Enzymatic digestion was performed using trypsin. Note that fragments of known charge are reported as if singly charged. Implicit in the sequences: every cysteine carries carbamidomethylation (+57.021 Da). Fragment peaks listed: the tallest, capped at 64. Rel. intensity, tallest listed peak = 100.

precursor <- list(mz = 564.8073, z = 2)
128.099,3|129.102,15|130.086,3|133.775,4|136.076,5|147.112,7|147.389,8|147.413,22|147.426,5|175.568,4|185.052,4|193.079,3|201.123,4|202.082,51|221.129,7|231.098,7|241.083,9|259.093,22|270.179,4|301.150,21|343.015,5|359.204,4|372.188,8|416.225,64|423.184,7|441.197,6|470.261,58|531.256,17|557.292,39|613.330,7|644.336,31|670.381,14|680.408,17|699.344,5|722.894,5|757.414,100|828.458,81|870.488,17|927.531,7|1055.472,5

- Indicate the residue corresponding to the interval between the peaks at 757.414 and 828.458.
  The peaks are 71.044 apart, matching alanine (A) with residue mass 71.037.

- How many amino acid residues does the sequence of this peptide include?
  Residues: 11.

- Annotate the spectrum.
  359.204 = y(3); 416.225 = y(4); 531.256 = y(5); 644.336 = y(6); 757.414 = y(7); 828.458 = y(8); 927.531 = y(9); 202.082 = b(2); 301.150 = b(3); 372.188 = b(4)

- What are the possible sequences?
  SNVALLDGPSR
Confidence: 0.90